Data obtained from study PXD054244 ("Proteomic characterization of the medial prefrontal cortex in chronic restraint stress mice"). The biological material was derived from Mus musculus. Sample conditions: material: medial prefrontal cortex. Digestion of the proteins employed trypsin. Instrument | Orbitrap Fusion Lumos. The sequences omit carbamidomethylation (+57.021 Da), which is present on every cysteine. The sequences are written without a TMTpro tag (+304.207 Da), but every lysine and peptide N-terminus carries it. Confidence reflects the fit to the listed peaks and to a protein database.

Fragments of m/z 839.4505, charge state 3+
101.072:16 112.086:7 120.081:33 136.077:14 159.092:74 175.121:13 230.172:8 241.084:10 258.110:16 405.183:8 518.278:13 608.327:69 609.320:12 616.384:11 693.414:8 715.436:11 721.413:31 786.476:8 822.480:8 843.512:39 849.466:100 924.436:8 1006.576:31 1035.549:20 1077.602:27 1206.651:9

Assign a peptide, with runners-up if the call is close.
{"TSDIQWFQEAYGAVIQTVR": "90%"}

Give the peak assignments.
175.12 (y1) | 616.38 (y5) | 715.44 (y6) | 786.48 (y7) | 843.51 (y8) | 1006.58 (y9) | 1077.60 (y10) | 1206.65 (y11) | 608.33 (b3) | 721.41 (b4) | 849.47 (b5) | 1035.55 (b6) | 693.41 (a4) | 258.11 (int(QE)) | 405.18 (int(FQE)) | 101.07 (Imm-Q) | 112.09 (Imm-R-NH3) | 120.08 (Imm-F) | 136.08 (Imm-Y) | 159.09 (Imm-W)

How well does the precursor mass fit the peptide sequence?
Taking 839.4417 as the calculated m/z, the error equals +10.5 ppm.